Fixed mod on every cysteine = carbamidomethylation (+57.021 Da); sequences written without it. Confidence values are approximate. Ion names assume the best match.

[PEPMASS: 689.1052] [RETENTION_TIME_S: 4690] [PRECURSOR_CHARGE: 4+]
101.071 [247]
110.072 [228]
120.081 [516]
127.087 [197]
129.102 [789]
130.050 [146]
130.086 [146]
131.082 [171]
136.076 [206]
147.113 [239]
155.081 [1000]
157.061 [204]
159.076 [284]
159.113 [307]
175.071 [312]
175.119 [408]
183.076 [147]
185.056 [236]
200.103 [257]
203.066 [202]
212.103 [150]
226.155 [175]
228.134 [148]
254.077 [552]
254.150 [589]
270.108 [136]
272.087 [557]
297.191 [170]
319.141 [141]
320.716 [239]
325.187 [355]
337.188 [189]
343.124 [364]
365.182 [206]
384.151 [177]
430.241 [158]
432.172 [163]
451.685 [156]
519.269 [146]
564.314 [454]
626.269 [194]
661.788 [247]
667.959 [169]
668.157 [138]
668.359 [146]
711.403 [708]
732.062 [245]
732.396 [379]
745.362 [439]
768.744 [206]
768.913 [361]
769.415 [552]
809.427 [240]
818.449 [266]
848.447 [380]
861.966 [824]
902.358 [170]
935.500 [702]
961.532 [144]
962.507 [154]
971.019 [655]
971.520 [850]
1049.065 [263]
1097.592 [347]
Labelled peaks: Q immonium at 101.071, F immonium at 120.081, a2 at 175.071, y1 at 175.119, b2-H2O at 185.056, b2 at 203.066, int GVA at 228.134, int PGV at 254.150, b3-H2O at 272.087, int PGVA at 325.187, b4-H2O at 343.124, y4 at 430.241, b5 at 432.172, y13++ at 711.403, y21+++ at 732.062, y21+++ M+1 at 732.396, y14++ at 768.913, y14++ M+1 at 769.415, y8 at 809.427, y15++ at 818.449, y16++ at 861.966, y17++ at 935.500, y18-NH3++ at 962.507, y18++ at 971.019, y18++ M+1 at 971.520, y20++ at 1049.065, y21++ at 1097.592
Suggested sequence: DSSAAQPGVAFSVDNTIKRPNPAPGTR - high
Calculated mass: 2752.3893 Da; Intensity explained: 53%; Protein: Leucine-rich repeat protein SHOC-2 (SHOC2, Q9UQ13); Residues: 56-82; Measured neutral mass: 2752.392 Da; Residues the ladder does not order: D1-S2, S3-A5, G8-V9, N15-R19, P20-A23, P24-T26

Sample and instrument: Sample species: Homo sapiens. The sample: material: peripheral blood mononuclear cells; treatment: inflammatory stimulation plus dexamethasone; extract: nuclear proteins; method: Q Exactive LC-MS/MS. Digest: trypsin. Fragmentation was done with HCD.